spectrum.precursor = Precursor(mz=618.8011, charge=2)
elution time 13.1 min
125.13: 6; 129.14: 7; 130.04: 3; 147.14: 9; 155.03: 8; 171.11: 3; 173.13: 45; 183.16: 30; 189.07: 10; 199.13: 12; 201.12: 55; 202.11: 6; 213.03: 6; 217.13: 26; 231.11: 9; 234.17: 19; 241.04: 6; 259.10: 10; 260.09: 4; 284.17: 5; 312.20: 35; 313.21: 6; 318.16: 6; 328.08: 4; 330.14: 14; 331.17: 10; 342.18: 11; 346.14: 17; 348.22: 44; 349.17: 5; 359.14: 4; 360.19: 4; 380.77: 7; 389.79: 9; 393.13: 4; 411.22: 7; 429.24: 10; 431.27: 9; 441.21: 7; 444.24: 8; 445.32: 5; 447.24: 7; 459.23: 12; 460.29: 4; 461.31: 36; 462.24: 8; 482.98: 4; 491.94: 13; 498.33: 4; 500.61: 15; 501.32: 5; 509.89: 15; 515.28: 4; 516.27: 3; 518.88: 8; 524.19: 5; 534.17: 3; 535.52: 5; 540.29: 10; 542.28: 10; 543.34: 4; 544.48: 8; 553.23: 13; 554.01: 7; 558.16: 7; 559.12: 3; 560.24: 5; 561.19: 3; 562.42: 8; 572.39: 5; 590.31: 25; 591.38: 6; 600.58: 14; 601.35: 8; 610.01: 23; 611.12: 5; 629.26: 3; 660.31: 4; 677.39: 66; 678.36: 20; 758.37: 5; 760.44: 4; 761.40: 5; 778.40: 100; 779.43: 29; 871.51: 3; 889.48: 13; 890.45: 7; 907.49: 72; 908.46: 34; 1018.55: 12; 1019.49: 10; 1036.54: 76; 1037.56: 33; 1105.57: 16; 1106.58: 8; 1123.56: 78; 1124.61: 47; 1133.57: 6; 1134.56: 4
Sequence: LSEETSEINSK
Certainty: 99%
Modified residues: none
Precursor error: -0.4 ppm
Intensity explained: 74%
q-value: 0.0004
Protein match: Chromosome partition protein Smc (smc, B8I7R8)
Protein positions: 321-331
Protein's organism: Ruminiclostridium cellulolyticum
Precursor neutral mass: 1235.588 Da
Order not fixed by the main ion series: none
Peaks accounted for: 129.14 (y1-H2O); 147.14 (y1); 173.13 (a2); 183.16 (b2-H2O); 201.12 (b2); 217.13 (y2-NH3); 234.17 (y2); 312.20 (b3-H2O); 330.14 (b3); 348.22 (y3); 389.79 (y7++); 431.27 (a4); 441.21 (b4-H2O); 444.24 (y4-NH3); 459.23 (b4); 460.29 (b4 isotope); 461.31 (y4); 462.24 (y4 isotope); 509.89 (y9-H2O++); 518.88 (y9++); 542.28 (b5-H2O); 543.34 (b5-H2O isotope); 560.24 (b5); 562.42 (y10++); 572.39 (y5-H2O); 590.31 (y5); 591.38 (y5 isotope); 610.01 (precursor-H2O++); 629.26 (b6-H2O); 660.31 (y6-NH3); 677.39 (y6); 678.36 (y6 isotope); 758.37 (b7-H2O); 760.44 (y7-H2O); 761.40 (y7-NH3); 778.40 (y7); 779.43 (y7 isotope); 871.51 (b8-H2O); 889.48 (b8); 907.49 (y8); 908.46 (y8 isotope); 1036.54 (y9); 1037.56 (y9 isotope); 1105.57 (y10-H2O); 1123.56 (y10); 1124.61 (y10 isotope)

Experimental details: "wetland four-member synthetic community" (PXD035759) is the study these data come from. The proteins underwent trypsin digestion. MS/MS on LTQ Orbitrap Elite, fragmentation by HCD. Fragments were measured at unit resolution, so match them within 0.5 m/z.